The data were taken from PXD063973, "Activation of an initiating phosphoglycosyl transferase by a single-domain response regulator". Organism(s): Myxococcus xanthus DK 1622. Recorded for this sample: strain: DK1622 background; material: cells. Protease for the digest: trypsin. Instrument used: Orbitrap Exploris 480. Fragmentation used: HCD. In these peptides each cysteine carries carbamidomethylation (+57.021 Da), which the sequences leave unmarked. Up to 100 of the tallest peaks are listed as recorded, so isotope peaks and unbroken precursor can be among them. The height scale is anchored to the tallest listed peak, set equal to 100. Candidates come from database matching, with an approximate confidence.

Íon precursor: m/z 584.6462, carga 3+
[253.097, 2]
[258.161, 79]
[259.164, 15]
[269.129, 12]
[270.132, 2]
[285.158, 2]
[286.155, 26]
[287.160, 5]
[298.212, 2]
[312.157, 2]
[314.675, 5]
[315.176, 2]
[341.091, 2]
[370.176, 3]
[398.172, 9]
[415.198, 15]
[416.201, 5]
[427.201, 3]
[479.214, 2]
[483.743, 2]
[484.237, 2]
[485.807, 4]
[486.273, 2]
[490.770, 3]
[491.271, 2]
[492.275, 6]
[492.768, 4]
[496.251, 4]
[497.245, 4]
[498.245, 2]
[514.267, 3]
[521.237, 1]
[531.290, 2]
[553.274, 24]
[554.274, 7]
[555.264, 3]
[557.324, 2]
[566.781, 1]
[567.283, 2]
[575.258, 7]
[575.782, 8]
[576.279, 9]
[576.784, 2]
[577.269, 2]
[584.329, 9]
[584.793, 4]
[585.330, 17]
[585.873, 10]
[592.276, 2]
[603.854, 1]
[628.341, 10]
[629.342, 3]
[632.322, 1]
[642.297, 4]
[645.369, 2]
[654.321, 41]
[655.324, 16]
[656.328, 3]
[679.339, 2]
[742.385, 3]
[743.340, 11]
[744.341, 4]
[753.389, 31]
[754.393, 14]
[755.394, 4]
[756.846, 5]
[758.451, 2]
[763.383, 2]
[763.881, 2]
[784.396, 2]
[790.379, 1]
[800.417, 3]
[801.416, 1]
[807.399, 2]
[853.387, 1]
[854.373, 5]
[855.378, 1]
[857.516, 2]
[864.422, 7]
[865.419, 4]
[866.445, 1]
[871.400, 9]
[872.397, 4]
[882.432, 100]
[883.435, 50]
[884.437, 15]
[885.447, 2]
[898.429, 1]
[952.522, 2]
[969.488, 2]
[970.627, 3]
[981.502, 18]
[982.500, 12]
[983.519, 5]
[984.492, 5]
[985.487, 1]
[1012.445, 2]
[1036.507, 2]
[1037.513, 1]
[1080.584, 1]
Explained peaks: 531.290 y5, 628.341 y6 +P, 314.675 y6 2+, 742.385 y7 +N, 952.522 y9 +PI, 1080.584 y11 +GA, 763.383 y15 2+, 800.417 b8, 286.155 y2-H2O, 514.267 y5-NH3, 287.160 y2-H2O isotope, 315.176 y6 2+ isotope, 629.342 y6 isotope, 763.881 y15 2+ isotope, 801.416 b8 isotope
Sequence: LLDDSKGAPINPGAVER
Confidence: 90%
Close rivals: none found
PTMs: none; Molecular formula: C75H126N22O26; Theoretical neutral mass: 1750.9214 Da; Error: -2.6 ppm; From protein: Lipoprotein (MXAN_3698, Q1D638); Protein positions: 76-92; Measured neutral mass: 1750.917 Da